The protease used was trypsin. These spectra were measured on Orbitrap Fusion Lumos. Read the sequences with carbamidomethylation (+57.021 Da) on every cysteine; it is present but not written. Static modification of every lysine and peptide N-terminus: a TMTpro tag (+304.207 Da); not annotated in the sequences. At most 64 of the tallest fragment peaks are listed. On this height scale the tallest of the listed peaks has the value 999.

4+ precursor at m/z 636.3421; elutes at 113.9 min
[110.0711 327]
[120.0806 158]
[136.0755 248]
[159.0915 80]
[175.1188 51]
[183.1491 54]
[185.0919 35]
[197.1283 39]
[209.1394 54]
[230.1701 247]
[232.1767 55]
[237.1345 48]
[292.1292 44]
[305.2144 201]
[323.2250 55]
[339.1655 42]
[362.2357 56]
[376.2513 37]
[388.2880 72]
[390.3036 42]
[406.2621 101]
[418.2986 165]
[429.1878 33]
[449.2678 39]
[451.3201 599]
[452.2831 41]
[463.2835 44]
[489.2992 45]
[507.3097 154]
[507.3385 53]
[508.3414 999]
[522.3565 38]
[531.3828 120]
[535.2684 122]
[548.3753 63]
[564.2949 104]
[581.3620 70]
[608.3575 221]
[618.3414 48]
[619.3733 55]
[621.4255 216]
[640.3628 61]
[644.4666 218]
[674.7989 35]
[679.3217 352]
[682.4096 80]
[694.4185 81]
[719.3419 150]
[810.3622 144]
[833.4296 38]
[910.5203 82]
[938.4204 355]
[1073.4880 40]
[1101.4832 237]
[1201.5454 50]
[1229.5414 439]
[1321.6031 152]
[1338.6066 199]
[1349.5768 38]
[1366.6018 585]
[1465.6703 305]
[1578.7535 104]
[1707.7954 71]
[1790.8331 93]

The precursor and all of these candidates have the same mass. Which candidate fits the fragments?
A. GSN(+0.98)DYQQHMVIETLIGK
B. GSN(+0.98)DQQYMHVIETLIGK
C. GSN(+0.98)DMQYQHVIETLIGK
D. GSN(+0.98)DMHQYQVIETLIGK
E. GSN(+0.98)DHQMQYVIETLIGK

C
The matched b and y ions number 11 for A, 12 for B, 15 for C, 12 for D and 11 for E.

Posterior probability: 99%
Matched peaks:
- imm. H, 110.0711
- imm. Y, 136.0755
- internal HV-CO, 209.1394
- internal HV, 237.1345
- internal QY, 292.1292
- tag ion, 305.2144
- b1, 362.2357
- internal YQH, 429.1878
- b2, 449.2678
- y1, 451.3201
- y2, 508.3414
- b3, 564.2949
- y3, 621.4255
- b9-H2O^2, 674.7989
- b4, 679.3217
- b5, 810.3622
- b6, 938.4204
- a7, 1073.4880
- b7, 1101.4832
- a8, 1201.5454
- b8, 1229.5414
- a9, 1338.6066
- b9-NH3, 1349.5768
- b9, 1366.6018
- b10, 1465.6703
- b11, 1578.7535
- b12, 1707.7954
- b13-H2O, 1790.8331